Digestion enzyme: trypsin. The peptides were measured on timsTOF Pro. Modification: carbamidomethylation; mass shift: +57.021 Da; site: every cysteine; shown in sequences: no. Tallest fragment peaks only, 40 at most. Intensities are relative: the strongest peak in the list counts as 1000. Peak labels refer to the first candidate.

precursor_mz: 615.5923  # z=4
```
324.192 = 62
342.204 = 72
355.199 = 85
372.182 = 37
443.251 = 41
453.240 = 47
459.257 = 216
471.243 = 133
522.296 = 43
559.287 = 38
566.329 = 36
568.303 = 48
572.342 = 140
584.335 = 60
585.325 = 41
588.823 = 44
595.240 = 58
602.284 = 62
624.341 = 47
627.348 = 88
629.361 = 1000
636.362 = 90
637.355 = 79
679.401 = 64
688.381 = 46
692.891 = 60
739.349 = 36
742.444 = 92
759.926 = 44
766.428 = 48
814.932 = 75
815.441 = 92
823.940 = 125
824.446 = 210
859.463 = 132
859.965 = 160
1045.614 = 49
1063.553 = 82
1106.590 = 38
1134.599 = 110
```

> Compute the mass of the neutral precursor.
That works out to 2458.340 Da: (m/z − 1.00728) × 4.

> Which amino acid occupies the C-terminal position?
K, lysine.

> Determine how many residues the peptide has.
Number of residues: 22.

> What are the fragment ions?
y6 = 629.361; y4 = 459.257; b14^2+i = 824.446; b15^2+i = 859.965; y5 = 572.342; b4 = 471.243; b15^2 = 859.463; b14^2 = 823.940; y7 = 742.444; b14-NH3^2 = 815.441; b11^2 = 636.362; b11-H2O^2 = 627.348; y3-NH3 = 355.199; b14-H2O^2 = 814.932; b3 = 342.204; b3-H2O = 324.192; int. PELFD = 602.284; b5 = 584.335; b12^2 = 692.891; b9 = 1045.614; b13^2 = 766.428; b4-H2O = 453.240; int. PVKHPE = 688.381; a4 = 443.251; b5-H2O = 566.329

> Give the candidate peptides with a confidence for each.
EVIELPVKHPELFDALGISQPK
Confidence: 0.99
Other candidates: none found

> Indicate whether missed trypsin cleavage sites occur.
Number missed: 1, directly after K8.